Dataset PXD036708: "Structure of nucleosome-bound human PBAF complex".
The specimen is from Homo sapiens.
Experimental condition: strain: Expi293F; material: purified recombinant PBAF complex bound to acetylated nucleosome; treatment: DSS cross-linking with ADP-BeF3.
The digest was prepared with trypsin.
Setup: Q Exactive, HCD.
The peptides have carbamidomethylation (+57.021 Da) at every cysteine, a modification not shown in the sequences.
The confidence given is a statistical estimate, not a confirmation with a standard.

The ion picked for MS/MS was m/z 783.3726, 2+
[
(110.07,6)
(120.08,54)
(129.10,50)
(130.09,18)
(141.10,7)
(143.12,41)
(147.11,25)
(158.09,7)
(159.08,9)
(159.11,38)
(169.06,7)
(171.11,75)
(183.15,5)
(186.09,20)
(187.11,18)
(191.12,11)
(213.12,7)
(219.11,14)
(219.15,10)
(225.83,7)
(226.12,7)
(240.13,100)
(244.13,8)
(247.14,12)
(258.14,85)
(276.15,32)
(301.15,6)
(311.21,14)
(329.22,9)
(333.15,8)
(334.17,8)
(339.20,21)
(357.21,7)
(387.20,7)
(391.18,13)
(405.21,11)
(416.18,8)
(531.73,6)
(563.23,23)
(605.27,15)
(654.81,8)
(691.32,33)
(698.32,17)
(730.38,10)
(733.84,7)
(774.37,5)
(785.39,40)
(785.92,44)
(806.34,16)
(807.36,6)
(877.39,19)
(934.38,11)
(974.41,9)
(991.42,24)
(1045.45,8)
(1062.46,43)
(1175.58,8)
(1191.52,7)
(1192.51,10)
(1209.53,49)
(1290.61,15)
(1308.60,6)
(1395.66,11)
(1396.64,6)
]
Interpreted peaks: 240.13 b3-H2O; 258.14 b3; 171.11 b2; 120.08 immonium F; 129.10 y1-H2O; 1209.53 y11; 1062.46 y10; 143.12 a2; 159.11 int SV-CO; 691.32 y6; 276.15 y2; 147.11 y1; 991.42 y9; 563.23 y5; 339.20 b4-H2O; 186.09 int AN; 877.39 y8; 130.09 y1-NH3; 187.11 int SV; 698.32 y13^2; 806.34 y7; 605.27 y11^2; 219.11 int FA; 391.18 y3; 247.14 int VF; 191.12 int FA-CO; 405.21 int ASVF; 219.15 int VF-CO; 1192.51 y11-NH3; 159.08 int AS; 329.22 a4; 334.17 int SVF; 654.81 y12^2; 416.18 int DKGD; 1045.45 y10-NH3; 244.13 int DK; 333.15 int FAN; 1191.52 y11-H2O; 733.84 y14^2; 357.21 b4; 158.09 int AN-CO; 301.15 int DKG; 531.73 y10^2; 1308.60 y12; 774.37 parent-H2O^2
Ranking:
1) VASVFANADKGDDEK (confidence 99%)
Molecular formula: C66H104N18O26 | Calculated mass: 1564.7369 Da | Protein match: Protein polybromo-1 (PBRM1, Q86U86) | Location: 1097-1111 | Taxon: Homo sapiens